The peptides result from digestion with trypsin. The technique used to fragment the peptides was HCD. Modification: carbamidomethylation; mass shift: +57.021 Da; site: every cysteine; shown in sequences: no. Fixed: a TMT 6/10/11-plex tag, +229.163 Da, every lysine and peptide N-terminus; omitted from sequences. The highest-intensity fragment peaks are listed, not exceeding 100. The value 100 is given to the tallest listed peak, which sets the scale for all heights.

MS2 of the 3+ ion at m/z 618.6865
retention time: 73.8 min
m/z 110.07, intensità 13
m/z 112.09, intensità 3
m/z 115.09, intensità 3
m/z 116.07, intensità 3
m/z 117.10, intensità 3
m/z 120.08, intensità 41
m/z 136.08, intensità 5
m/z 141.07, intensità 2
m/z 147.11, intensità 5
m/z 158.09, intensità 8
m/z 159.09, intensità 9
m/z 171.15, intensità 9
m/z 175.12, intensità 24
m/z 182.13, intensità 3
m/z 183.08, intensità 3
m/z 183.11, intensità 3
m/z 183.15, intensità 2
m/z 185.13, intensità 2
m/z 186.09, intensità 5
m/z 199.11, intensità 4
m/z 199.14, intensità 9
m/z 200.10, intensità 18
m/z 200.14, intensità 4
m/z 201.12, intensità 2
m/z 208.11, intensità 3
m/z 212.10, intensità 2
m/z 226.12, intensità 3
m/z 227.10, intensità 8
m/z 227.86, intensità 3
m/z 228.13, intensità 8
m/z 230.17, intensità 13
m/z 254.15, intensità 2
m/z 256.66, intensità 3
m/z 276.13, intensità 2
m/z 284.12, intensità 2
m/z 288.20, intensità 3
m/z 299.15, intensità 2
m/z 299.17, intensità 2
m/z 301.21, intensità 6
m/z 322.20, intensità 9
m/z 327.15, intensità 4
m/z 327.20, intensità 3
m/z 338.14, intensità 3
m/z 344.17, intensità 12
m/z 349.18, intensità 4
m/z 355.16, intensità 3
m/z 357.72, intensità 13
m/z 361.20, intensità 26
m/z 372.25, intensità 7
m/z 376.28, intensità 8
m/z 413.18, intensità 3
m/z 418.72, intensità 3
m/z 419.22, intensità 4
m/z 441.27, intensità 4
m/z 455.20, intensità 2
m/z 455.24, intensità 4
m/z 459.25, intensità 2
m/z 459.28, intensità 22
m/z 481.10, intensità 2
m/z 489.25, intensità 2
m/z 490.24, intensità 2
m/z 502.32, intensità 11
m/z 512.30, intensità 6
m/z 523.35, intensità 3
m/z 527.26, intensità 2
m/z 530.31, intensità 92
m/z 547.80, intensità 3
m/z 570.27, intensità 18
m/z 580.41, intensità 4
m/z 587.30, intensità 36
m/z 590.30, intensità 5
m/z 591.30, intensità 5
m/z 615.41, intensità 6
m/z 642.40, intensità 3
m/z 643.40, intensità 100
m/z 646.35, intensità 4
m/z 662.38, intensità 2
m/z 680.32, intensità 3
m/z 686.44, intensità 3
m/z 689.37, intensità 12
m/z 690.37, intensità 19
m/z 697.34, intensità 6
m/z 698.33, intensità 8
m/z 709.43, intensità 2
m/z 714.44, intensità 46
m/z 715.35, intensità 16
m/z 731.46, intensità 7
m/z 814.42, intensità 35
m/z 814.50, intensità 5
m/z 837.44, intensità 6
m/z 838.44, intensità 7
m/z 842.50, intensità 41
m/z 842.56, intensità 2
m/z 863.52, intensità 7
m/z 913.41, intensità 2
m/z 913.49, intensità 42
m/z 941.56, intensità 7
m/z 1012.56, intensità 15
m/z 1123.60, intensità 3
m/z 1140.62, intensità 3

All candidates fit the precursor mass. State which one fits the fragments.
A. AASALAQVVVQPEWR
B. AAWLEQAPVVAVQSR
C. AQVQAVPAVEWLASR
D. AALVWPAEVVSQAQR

Answer A: AASALAQVVVQPEWR.

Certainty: 99%
Annotation: 112.09 is Imm-R-NH3 | 158.09 is y1-NH3 | 159.09 is Imm-W | 171.15 is internal-VV-CO | 175.12 is y1 | 185.13 is internal-AL | 199.11 is internal-PE-CO | 199.14 is internal-VV | 200.10 is internal-AQ | 200.14 is internal-QV-CO | 226.12 is internal-QP | 227.10 is internal-PE | 228.13 is internal-QV | 230.17 is tag ion | 299.17 is internal-AQV | 301.21 is b1 | 327.20 is internal-QVV | 344.17 is y2-NH3 | 349.18 is y5-H2O(2+) | 355.16 is internal-QPE | 361.20 is y2 | 372.25 is b2 | 413.18 is internal-PEW | 441.27 is b3-H2O | 459.28 is b3 | 490.24 is y3 | 502.32 is a4 | 512.30 is b4-H2O | 530.31 is b4 | 570.27 is y4-NH3 | 587.30 is y4 | 615.41 is a5 | 643.40 is b5 | 686.44 is a6 | 697.34 is y5-H2O | 698.33 is y5-NH3 | 714.44 is b6 | 715.35 is y5 | 814.42 is y6 | 814.50 is a7 | 842.50 is b7 | 913.49 is y7 | 941.56 is b8 | 1012.56 is y8 | 1123.60 is y9-NH3 | 1140.62 is y9